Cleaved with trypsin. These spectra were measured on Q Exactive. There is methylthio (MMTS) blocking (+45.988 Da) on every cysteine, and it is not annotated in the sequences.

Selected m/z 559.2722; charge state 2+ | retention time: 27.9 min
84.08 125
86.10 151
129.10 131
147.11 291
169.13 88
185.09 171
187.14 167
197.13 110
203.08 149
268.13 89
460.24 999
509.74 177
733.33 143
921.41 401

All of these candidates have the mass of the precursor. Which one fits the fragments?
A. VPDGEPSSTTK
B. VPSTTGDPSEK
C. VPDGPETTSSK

Answer: B

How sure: 99%
Annotation:
84.08: Imm-K-NH3
129.10: y1-H2O
147.11: y1
169.13: a2
185.09: internal PS
197.13: b2
460.24: y4
509.74: y10++
733.33: y7
921.41: y9